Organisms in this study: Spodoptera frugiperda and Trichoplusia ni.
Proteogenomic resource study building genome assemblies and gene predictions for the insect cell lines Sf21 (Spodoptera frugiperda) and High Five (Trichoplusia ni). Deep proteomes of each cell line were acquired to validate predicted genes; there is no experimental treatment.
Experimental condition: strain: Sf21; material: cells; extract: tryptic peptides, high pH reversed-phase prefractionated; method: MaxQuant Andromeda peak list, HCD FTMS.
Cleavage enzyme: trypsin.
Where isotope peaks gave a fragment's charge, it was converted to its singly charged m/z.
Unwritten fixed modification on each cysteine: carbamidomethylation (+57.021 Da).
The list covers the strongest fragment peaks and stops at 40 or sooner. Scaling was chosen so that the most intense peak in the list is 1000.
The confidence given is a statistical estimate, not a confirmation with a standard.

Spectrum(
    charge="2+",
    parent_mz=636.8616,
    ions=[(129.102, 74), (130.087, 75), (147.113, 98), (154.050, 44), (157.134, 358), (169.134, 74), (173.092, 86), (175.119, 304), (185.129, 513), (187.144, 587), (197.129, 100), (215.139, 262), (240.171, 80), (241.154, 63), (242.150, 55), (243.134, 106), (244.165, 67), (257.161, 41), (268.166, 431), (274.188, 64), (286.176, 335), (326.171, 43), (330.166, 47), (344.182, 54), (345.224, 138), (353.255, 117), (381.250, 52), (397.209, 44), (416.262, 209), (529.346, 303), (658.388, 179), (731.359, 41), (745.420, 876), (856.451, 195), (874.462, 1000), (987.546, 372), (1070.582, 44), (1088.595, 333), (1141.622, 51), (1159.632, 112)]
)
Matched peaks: 175.119 = y1 +R, 274.188 = y2 +V, 345.224 = y3 +A, 416.262 = y4 +A, 529.346 = y5 +L, 658.388 = y6 +E, 745.420 = y7 +S, 874.462 = y8 +E, 987.546 = y9 +L, 1088.595 = y10 +T, 1159.632 = y11 +A, 185.129 = b2 +LA, 286.176 = b3 +T, 257.161 = y2-NH3, 856.451 = y8-H2O, 1070.582 = y10-H2O, 1141.622 = y11-H2O, 268.166 = b3-H2O, 381.250 = b4-H2O, 157.134 = a2, 173.092 = int. AT, 187.144 = int. TL-CO, 197.129 = int. TL-H2O, 215.139 = int. TL, 242.150 = int. AAV, 243.134 = int. LE, 326.171 = int. TLE-H2O, 330.166 = int. LES, 344.182 = int. TLE
Top candidate: LATLESELAAVR
Reliability: high, 99%
Mods: none
Calculated mass: 1271.7085 Da
Intensity explained: 90%
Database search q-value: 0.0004
Protein match: Formin-like protein isoform X1 (LOC118268827, A0A9R0EJM8)
Position in protein: 442-453
Order not fixed by the main ion series: none